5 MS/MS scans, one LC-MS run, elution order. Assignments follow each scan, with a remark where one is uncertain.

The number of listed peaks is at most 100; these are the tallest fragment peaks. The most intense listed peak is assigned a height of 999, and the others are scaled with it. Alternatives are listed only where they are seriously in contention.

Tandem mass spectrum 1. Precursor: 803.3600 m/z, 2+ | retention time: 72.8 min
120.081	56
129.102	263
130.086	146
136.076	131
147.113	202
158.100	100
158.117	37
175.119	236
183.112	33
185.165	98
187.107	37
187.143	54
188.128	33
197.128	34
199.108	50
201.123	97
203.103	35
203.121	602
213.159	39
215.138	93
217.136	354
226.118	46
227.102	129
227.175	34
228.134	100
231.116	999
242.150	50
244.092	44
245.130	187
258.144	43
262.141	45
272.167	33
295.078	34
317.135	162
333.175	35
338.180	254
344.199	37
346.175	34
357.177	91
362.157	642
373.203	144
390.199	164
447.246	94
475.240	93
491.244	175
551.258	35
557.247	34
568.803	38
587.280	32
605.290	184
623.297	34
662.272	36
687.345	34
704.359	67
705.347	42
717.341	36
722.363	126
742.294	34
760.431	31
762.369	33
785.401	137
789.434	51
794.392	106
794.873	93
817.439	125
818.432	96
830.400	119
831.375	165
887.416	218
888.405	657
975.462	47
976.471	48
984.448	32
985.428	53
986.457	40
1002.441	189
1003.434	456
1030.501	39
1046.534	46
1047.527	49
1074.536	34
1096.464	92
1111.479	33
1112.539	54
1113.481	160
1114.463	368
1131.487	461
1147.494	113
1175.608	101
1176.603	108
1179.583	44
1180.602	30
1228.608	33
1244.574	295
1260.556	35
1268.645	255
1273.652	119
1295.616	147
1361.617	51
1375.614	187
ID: MVMIQDGPQ[Deamidated]NTGADK
Estimated confidence: 95%
Other possibilities: n/a
Calculated mass: 1604.7174 Da | Precursor mass error: -7.5 ppm | Backbone bonds with an ion: 12 of 14 | Taxon: Homo sapiens
Ion assignments: b2+ (231.116), y9+ (888.405), b3+ (362.157), a2+ (203.121), y11+ (1131.487), y10+ (1003.434), y11-NH3+ (1114.463), internal MI-CO (217.136), y12+ (1244.574), y1-H2O+ (129.102), y1+ (147.113), internal MI (245.130), y13+ (1375.614), y6+ (605.290), y5+ (491.244), y8+ (831.375), y4+ (390.199), y11-H2O+ (1113.481), y1-NH3+ (130.086), internal PQ[Deamidated] (227.102), a4+ (447.246), b4+ (475.240), internal IQD (357.177), y10-H2O+ (985.428), internal IQ (242.150), internal PQ[Deamidated]-CO (199.108), y2+ (262.141), internal QD (244.092), internal VMI (344.199), y3+ (333.175), y11-H2O++ (557.247), y6-H2O+ (587.280)

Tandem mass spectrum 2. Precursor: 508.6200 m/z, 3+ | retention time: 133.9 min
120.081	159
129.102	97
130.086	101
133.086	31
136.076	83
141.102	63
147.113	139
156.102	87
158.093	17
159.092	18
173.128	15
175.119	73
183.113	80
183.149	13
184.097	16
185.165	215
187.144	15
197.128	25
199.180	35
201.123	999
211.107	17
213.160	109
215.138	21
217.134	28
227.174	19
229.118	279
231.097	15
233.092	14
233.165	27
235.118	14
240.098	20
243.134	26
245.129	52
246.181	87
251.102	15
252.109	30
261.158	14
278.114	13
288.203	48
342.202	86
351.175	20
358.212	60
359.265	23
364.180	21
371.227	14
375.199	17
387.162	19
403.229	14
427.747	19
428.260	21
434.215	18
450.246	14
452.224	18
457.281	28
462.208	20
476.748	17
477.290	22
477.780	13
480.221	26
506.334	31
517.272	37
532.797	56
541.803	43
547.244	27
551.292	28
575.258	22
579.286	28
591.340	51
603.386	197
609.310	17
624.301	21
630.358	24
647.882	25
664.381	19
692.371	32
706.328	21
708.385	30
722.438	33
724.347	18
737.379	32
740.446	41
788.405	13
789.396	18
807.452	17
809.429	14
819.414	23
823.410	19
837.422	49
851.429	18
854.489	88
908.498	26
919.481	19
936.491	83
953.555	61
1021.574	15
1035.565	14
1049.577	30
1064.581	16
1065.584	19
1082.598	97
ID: DILVEVNHPFIVK selected as M+1
Estimated confidence: 90%
Other possibilities: n/a
Calculated mass: 1521.8555 Da | Backbone bonds with an ion: 11 of 12
Ion assignments: a2+ (201.123), b2+ (229.118), internal LV-CO (185.165), y5+ (603.386), Imm-F (120.081), y1+ (147.113), internal LV (213.160), y1-NH3+ (130.086), y1-H2O+ (129.102), y9+ (1082.598), y7+ (854.489), y2+ (246.181), b3+ (342.202), y8+ (953.555), internal PFI (358.212), y9-H2O++ (532.797), internal PF (245.129), y10++ (591.340), y9++ (541.803), y6+ (740.446), internal IL-CO (199.180), y4+ (506.334), internal NH (252.109), internal PFIV (457.281), internal PF-CO (217.134), internal FI-CO (233.165), internal EVNH (480.221), y11++ (647.882), y3+ (359.265), internal VNH (351.175), internal IL (227.174), y7++ (427.747), y9-H2O+ iso1 (1065.584), b2-H2O+ (211.107), y9-H2O+ (1064.581), internal FI (261.158), internal HP (235.118)

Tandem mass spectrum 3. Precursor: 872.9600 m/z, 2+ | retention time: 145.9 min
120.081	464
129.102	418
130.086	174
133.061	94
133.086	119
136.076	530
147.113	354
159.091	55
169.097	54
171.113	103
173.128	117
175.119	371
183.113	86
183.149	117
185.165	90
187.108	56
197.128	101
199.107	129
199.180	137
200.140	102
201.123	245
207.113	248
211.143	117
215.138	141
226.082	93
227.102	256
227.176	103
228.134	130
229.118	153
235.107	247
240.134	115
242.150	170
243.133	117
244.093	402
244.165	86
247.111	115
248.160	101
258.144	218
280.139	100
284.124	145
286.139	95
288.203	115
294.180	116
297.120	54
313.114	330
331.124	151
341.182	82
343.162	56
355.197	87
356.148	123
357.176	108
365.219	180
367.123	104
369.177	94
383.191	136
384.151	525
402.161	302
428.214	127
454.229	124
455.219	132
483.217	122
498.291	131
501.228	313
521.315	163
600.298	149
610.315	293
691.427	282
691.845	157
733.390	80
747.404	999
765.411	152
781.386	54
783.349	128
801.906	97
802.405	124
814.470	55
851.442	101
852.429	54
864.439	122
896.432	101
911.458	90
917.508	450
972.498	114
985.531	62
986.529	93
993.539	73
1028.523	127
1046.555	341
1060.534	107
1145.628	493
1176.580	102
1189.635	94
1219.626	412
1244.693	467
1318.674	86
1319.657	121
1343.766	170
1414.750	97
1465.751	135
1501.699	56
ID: DQSAVVVQ[Deamidated]GLPEGVAFK
Estimated confidence: 99%
Other possibilities: n/a
Calculated mass: 1743.9043 Da | Precursor mass error: +0.6 ppm | Backbone bonds with an ion: 12 of 16 | Taxon: Homo sapiens
Ion assignments: y7+ (747.404), b4-H2O+ (384.151), y11+ (1145.628), y12+ (1244.693), Imm-F (120.081), y9+ (917.508), y1-H2O+ (129.102), b2+ (244.093), y1+ (147.113), y10+ (1046.555), b3-H2O+ (313.114), b5+ (501.228), b4+ (402.161), internal PE (227.102), internal VQ[Deamidated]-CO (201.123), internal SAV (258.144), y3+ (365.219), y1-NH3+ (130.086), y13+ (1343.766), y5+ (521.315), internal VQ[Deamidated] (229.118), b3+ (331.124), b6+ (600.298), internal PEG (284.124), internal PEGV (383.191), internal GVA (228.134), internal PE-CO (199.107), y10-H2O+ (1028.523), internal PEGVA (454.229), prec-NH3++ (864.439), b5-H2O+ (483.217), internal LP-CO (183.149), internal LP (211.143), y2+ (294.180), internal SAV-H2O (240.134), internal EGVA (357.176), internal AV (171.113), internal VQ[Deamidated]G (286.139), b2-H2O+ (226.082)

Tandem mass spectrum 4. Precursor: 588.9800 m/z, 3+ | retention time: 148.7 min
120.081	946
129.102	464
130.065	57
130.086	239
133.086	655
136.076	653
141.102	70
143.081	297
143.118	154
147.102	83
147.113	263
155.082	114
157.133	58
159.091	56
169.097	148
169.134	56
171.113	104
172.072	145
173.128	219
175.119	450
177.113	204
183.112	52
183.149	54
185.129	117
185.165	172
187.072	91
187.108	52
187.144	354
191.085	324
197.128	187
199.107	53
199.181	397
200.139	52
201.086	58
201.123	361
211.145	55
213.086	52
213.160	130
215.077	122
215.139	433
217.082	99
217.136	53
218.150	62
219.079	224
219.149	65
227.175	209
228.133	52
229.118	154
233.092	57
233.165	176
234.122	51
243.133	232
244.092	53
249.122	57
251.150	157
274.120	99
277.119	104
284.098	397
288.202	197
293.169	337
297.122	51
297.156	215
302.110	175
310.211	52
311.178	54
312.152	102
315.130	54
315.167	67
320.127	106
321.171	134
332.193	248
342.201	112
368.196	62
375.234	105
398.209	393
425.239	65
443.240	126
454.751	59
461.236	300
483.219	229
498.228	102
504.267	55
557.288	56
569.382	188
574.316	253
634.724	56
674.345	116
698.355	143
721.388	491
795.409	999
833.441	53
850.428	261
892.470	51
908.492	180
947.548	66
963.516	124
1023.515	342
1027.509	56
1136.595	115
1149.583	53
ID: [Carbamyl]-GNSLTLIDLPGHESLR
Estimated confidence: 99%
Other possibilities: n/a
Calculated mass: 1763.9166 Da | Precursor mass error: +0.9 ppm | Backbone bonds with an ion: 11 of 15 | Taxon: Homo sapiens
Ion assignments: y7+ (795.409), y1+ (175.119), b3-H2O+ (284.098), y7++ (398.209), y9+ (1023.515), internal NSL-H2O (297.156), y2+ (288.202), y8+ (908.492), b3+ (302.110), y6+ (698.355), y5++ (321.171), b2+ (215.077), y10+ (1136.595), internal LID (342.201), y3+ (375.234), b5-H2O+ (498.228), internal NSL (315.167), y8++ (454.751)
Likely interfering peptide: SMTPAQADLEFLENAK [z=3] - y1+ (147.113), y2+ (218.150), b2+ (219.079), b3+ (320.127), y3+ (332.193), y4+ (461.236), y5+ (574.316), y6+ (721.388), y7+ (850.428), y8+ (963.516), y10+ (1149.583)

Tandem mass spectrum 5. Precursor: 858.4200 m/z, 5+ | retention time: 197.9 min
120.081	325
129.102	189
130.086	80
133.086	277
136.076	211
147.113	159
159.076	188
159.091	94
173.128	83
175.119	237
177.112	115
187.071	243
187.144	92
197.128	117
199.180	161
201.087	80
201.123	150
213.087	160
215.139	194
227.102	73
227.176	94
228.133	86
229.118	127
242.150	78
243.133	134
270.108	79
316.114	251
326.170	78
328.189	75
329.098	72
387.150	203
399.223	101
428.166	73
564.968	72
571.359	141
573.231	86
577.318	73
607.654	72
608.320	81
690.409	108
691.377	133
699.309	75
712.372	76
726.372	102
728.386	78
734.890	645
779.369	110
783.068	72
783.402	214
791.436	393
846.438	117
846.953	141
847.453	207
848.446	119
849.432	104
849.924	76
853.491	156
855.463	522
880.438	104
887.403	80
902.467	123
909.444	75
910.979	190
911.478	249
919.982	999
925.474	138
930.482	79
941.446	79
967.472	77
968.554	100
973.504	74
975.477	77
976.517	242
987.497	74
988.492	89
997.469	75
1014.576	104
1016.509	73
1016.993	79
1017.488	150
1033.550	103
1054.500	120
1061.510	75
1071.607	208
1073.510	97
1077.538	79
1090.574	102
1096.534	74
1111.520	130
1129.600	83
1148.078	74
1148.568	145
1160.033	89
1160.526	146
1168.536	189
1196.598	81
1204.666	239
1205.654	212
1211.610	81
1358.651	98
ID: DAEAWFN[Deamidated]EKSKELTTEIDNNIEQISSYKSEITELRR
Estimated confidence: 45%
Other possibilities: DAEAWFNEKSKELTTEIDNNIEQISSYKSEITELRR selected as M+1 (40%); DAEAWFNEKSKELTTEIDN[Deamidated]NIEQISSYKSEITELRR (5%)
Taxon: Homo sapiens
Ion assignments, assuming the first: y15++ (919.982), y12++ (734.890), y14++ (855.463), y13++ (791.436), Imm-F (120.081), b3+ (316.114), y15-NH3++ (911.478), b2+ (187.071), y16++ (976.517), y1+ (175.119), Imm-Y (136.076), y14-NH3++ iso1 (847.453), b4+ (387.150), internal LT (215.139), y15-H2O++ (910.979), a2+ (159.076), internal IS (201.123), b20-NH3++ (1160.526), y14-NH3++ (846.953), internal EL (243.133), y11++ (691.377), internal ID (229.118), y21+++ (846.438), internal LT-H2O (197.128), y17++ (1033.550), y12-NH3++ (726.372), y18++ (1090.574), Imm-W (159.091), internal LT-CO (187.144), b20-H2O++ (1160.033), b5+ (573.231), internal NI (228.133), internal IS-CO (173.128), internal AE (201.087), internal QI (242.150), b17++ (997.469), y19++ (1148.078)

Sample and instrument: Biological source: Homo sapiens. Sample conditions: run type: fraction series; strain: HEK293; material: cells; dose: 250 µg peptide; fraction: 02. The peptides come from proteins digested with trypsin. Precursors were fragmented using HCD.